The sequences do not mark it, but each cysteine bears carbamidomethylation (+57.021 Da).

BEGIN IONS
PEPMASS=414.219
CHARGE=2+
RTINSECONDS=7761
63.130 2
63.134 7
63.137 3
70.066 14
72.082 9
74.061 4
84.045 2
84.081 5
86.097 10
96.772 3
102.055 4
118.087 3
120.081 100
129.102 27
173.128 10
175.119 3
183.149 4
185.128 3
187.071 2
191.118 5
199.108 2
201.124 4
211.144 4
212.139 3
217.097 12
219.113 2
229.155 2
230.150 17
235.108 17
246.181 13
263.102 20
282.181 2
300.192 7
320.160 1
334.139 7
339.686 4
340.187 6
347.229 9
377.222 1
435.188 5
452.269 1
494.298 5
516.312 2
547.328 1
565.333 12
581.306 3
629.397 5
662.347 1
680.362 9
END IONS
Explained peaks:
- 118.087: y_1 +V
- 246.181: y_2 +K
- 347.229: y_3 +T
- 494.298: y_4 +F
- 565.333: y_5 +A
- 680.362: y_6 +D
- 263.102: b_2 +FD
- 334.139: b_3 +A
- 229.155: y_2-NH3
- 547.328: y_5-H2O
- 662.347: y_6-H2O
- 235.108: a_2
- 187.071: internal-DA
- 191.118: internal-AF-CO
- 212.139: internal-TK-H2O
- 219.113: internal-AF
- 230.150: internal-TK
- 320.160: internal-AFT
- 435.188: internal-DAFT
- 72.082: imm. V
- 74.061: imm. T
- 84.081: imm. K-NH3
- 120.081: imm. F
Suggested sequence: FDAFTKV (prob. 0.99)
Mods: none
Formula: C40H58N8O11
Intensity explained: 64%
Cleavages seen: 6 of 6
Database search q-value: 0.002
Peptide ends: one end was not made by the enzyme
Order not fixed by the main ion series: none

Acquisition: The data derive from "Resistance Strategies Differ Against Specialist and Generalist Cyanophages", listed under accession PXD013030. Sample details: organism: Synechococcus; treatment: cyanophage infection. Protease for the digest: trypsin. Measured on Q Exactive (HCD).